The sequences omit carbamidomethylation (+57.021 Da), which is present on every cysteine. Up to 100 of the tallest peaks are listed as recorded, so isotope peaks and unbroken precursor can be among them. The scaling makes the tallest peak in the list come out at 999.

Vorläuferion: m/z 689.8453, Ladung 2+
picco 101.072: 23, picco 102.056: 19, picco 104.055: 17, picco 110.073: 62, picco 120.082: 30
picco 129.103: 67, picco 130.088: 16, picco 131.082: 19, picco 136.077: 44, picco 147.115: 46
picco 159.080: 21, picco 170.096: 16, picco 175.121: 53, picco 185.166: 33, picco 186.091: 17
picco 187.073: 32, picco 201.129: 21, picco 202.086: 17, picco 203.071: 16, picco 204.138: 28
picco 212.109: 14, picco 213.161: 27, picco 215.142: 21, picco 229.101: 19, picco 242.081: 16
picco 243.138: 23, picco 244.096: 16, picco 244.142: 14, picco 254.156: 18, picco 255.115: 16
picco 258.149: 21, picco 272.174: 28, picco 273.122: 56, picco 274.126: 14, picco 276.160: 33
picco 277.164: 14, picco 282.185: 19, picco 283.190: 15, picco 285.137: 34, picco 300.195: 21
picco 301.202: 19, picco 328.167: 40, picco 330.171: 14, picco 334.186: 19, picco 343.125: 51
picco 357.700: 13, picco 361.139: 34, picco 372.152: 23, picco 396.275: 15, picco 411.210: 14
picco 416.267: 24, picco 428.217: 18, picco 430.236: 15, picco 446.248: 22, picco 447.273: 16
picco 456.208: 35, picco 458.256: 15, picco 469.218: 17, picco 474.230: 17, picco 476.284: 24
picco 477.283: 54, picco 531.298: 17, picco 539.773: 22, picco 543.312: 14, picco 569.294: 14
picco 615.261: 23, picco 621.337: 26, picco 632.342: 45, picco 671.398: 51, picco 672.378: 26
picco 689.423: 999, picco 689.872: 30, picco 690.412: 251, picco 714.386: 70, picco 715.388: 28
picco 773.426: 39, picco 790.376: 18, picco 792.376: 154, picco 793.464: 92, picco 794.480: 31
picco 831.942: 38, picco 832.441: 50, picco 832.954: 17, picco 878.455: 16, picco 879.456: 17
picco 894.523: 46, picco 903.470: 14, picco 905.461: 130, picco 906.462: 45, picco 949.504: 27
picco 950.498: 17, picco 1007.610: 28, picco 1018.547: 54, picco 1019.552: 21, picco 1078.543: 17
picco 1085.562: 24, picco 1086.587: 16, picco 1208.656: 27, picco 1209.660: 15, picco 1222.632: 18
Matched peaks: 175.121 = y_1 | 416.267 = y_4 | 531.298 = y_5 | 632.342 = y_6 | 792.376 = y_7 | 905.461 = y_8 | 1018.547 = y_9 | 203.071 = b_2 | 361.139 = b_4 | 474.230 = b_5 | 242.081 = b_3-H2O | 343.125 = b_4-H2O | 569.294 = b_6-H2O | 906.462 = y_8 iso1 | 1019.552 = y_9 iso1
Best candidate: DSGTLLCTDVAAR
ID confidence: 0.99
Calculated monoisotopic mass: 1377.6558 Da
Precursor mass error: +14.7 ppm
Backbone bonds with an ion: 8 of 12
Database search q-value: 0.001
Neutral mass: 1377.676 Da
Specificity: one end was not made by the enzyme

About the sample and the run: Organism(s): Homo sapiens. Experimental condition: strain: HK-2; material: cells. Enzyme used for proteolysis: trypsin. The spectra come from Q Exactive, and fragmentation was by HCD.